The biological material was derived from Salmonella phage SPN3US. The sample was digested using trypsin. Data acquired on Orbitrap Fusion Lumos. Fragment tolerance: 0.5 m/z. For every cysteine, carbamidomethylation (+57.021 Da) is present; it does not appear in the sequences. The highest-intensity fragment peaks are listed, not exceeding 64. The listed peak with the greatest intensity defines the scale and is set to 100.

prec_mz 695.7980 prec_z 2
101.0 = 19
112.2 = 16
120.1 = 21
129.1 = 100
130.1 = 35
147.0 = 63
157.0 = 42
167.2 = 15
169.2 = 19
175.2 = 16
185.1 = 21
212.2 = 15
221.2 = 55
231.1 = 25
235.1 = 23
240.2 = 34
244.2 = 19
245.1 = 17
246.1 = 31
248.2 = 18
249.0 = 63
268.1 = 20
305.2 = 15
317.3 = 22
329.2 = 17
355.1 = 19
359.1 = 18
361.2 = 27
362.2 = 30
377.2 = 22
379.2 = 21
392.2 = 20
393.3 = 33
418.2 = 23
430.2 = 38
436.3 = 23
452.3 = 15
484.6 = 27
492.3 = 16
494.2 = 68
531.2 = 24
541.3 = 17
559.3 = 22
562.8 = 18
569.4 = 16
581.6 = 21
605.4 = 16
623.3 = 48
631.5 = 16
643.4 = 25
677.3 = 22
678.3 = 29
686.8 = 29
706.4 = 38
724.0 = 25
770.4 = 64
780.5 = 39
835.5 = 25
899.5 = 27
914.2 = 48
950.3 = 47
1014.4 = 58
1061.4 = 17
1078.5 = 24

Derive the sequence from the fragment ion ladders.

A neutral mass of 1389.581 Da follows from the precursor at m/z 695.7980 with charge 2+.

The y-ion series, read from the C-terminus, with a start of 19.018 (water plus a proton):
y1 147.0: +128.0 = K/Q
y2 246.1: +99.1 = V
y3 393.3: +147.2 = a mass that would fit F, or M(+15.99)
y4 494.2: +100.9 = T
y5 623.3: +129.1 = E
y6 770.4: +147.1 = F
y7 899.5: +129.1 = E
y8 1014.4: +114.9 = D
Last y ion to MH+: 376.2 = an unassigned stretch

b ladder, read from the N-terminal end, beginning with a proton (1.007):
b2 249.0: +248.0 = possibly F + T, or M(+15.99) + T (order not shown)
b3 377.2: +128.2 = K/Q
b4 492.3: +115.1 = D

From these steps alone: {248.0}(K/Q)DEFET{147.2}V(K/Q).

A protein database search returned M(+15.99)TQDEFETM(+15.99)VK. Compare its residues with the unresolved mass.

248.0 = M(+15.99)T (calculated 248.083)
147.2 = M(+15.99) (calculated 147.035)
Total: 1389.579 Da calculated, 1389.581 Da from the precursor.

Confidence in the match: 99%
Fragment matches: 120.1 immonium F | 129.1 y1-H2O | 147.0 y1 | 221.2 a2 | 246.1 y2 | 249.0 b2 | 359.1 b3-H2O | 377.2 b3 | 393.3 y3 | 492.3 b4 | 494.2 y4 | 623.3 y5 | 686.8 parent-H2O++ | 770.4 y6 | 899.5 y7 | 1014.4 y8